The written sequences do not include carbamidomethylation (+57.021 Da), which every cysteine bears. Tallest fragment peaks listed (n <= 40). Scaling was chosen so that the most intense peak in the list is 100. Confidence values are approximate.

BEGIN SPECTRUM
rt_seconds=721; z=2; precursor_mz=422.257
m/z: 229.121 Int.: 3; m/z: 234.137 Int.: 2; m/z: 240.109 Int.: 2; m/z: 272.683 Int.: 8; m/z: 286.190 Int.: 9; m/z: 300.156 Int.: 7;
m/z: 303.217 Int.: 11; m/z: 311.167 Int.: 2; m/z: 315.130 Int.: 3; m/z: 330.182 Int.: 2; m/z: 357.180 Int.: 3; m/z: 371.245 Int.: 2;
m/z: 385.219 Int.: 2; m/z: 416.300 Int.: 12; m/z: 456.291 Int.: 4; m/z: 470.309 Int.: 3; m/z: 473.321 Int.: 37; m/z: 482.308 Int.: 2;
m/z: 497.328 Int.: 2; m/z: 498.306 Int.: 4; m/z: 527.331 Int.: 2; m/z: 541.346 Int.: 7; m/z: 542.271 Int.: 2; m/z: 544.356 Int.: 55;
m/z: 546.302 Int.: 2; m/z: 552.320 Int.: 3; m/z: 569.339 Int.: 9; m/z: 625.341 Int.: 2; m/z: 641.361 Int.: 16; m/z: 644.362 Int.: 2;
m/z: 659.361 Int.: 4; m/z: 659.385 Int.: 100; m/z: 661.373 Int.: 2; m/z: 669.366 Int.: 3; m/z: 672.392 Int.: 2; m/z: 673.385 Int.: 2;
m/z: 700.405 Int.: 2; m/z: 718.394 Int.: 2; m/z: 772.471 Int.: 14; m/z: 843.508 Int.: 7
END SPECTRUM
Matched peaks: 303.217 y2; 416.300 y3; 473.321 y4; 544.356 y5; 272.683 y5++; 659.385 y6; 772.471 y7; 300.156 b3; 286.190 y2-NH3; 456.291 y4-NH3; 527.331 y5-NH3; 843.508 p; 229.121 int. LD; 357.180 int. LDAG
Possible identities:
#1 ALDAGIKR, probability 0.99
Formula: C36H66N12O11
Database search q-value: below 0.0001
From protein: Hydrolase, TatD family (BruAb1_1002, Q57DD2)
Precursor neutral mass: 842.499 Da
Order taken from the database: K7-R8

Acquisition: Taxon: Brucella abortus. Experimental condition: material: cell lysate; extract: Strep-tag affinity pull-down of MpcA (MagStrep XT beads). Cleavage enzyme: trypsin. The experiment used timsTOF Pro as its mass spectrometer.